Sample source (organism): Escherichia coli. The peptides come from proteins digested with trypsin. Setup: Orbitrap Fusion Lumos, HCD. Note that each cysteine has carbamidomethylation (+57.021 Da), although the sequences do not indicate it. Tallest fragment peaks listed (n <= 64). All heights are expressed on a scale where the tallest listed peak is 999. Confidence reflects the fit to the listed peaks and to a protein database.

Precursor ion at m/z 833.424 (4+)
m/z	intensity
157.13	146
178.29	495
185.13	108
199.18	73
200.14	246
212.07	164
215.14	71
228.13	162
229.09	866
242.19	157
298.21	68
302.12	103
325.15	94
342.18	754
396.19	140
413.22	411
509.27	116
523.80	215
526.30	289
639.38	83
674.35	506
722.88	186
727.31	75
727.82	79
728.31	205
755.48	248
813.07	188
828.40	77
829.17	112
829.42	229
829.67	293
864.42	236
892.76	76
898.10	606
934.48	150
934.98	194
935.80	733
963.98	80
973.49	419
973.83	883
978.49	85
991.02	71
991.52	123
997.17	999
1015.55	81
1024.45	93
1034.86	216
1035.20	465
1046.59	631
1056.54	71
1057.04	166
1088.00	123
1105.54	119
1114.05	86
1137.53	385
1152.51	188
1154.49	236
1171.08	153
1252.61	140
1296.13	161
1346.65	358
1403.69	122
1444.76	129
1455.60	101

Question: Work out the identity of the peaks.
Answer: 755.48 y6; 674.35 y10^2+; 1444.76 y11; 722.88 y11^2+; 934.48 y15^2+; 991.02 y16^2+; 1056.54 y17^2+; 1114.05 y18^2+; 1171.08 y19^2+; 1252.61 y20^2+; 1296.13 y21^2+; 864.42 y21^3+; 1346.65 y22^2+; 898.10 y22^3+; 935.80 y23^3+; 973.49 y24^3+; 997.17 y25^3+; 1034.86 y26^3+; 229.09 b2; 342.18 b3; 413.22 b4; 526.30 b5; 639.38 b6; 200.14 y3-NH3^2+; 1105.54 y18-NH3^2+; 212.07 b2-NH3; 325.15 b3-NH3; 396.19 b4-NH3; 509.27 b5-NH3; 829.17 parent-NH3^4+; 157.13 int(IA-CO); 185.13 int(IA); 215.14 int(IT); 228.13 int(NI); 298.21 int(IAI); 829.42 parent-NH3^4+ 13C; 829.67 parent-NH3^4+ 13C2; 934.98 y15^2+ 13C; 973.83 y24^3+ 13C; 991.52 y16^2+ 13C; 1035.20 y26^3+ 13C; 1057.04 y17^2+ 13C

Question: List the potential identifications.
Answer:
1) NNIAIITSYNDMLSAHQPYEHYPEIIRK (confidence 0.99)

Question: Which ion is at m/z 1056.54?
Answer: The ion at m/z 1056.54 is y17^2+, corresponding to the last 17 residues (MLSAHQPYEHYPEIIRK), charge 2+.

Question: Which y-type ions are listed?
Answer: y6, y10, y11, y15, y16, y17, y18, y19, y20, y21, y22, y23, y24, y25 and y26.